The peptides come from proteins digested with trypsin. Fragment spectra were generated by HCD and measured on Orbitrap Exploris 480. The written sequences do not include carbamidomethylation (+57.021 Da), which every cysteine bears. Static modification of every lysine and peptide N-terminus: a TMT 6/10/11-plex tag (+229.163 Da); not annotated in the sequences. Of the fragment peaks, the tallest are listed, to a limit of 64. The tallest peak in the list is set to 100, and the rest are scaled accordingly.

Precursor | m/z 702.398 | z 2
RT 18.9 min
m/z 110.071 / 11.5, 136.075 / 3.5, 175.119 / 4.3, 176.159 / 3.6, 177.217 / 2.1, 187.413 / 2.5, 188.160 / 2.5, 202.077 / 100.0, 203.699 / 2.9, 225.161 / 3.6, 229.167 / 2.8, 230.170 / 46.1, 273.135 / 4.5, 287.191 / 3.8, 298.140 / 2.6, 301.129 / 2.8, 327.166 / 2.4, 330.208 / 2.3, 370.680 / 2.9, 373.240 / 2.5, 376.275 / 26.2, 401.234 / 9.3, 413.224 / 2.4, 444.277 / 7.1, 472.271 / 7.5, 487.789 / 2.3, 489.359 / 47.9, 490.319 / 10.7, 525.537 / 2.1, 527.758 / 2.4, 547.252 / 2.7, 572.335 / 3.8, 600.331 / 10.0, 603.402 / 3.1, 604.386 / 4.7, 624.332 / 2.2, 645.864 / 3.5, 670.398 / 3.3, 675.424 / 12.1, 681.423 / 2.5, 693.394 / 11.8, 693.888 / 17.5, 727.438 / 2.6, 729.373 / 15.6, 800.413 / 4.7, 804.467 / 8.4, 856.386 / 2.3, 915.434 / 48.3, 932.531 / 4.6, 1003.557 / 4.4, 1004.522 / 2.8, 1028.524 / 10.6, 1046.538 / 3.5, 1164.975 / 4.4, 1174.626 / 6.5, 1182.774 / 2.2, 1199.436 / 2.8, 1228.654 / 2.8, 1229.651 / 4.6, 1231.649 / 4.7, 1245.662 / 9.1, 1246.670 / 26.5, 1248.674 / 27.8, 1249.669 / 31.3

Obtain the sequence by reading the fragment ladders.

From precursor m/z 702.398 and charge 2+, the neutral mass comes to 1402.781 Da.

The y ions, taken from the C-terminus, build up from water plus a proton (19.018):
y1 376.275: +357.257 = K(+229.16)
y2 489.359: +113.084 = L/I
y3 604.386: +115.027 = D
y4 675.424: +71.038 = A
y5 804.467: +129.043 = E
y6 932.531: +128.064 = Q
y7 1003.557: +71.026 = A
The gap from the last y ion to the whole peptide (MH+) is 400.23, which corresponds to a gap that could be G + N, after taking off the terminal +229.16

b fragments, read from the N-terminus, starting with one proton (1.007):
b1 287.191: +286.184 = G with the terminal +229.16
b2 401.234: +114.043 = N
b3 472.271: +71.037 = A
b4 600.331: +128.060 = Q
b5 729.373: +129.042 = E
b6 800.413: +71.040 = A
b7 915.434: +115.021 = D
b8 1028.524: +113.090 = L/I
Final b -> MH+ less water: 357.25 = K(+229.16)

The peptide GNAQEADIK is the match, with a theoretical mass of 1402.782 Da. The steps do not tell L from I, so the letters chosen there are not shown by the ladders.

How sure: confident, 99%
Peak annotations: whole tag = 230.170, b1 = 287.191, a2 = 373.240, y1 = 376.275, b2 = 401.234, a3 = 444.277, b3 = 472.271, y2 = 489.359, a4 = 572.335, b4 = 600.331, y3 = 604.386, y4 = 675.424, parent-H2O^2 = 693.394, parent-NH3^2 = 693.888, b5 = 729.373, b6 = 800.413, y5 = 804.467, b7 = 915.434, y6 = 932.531, y7 = 1003.557, b8 = 1028.524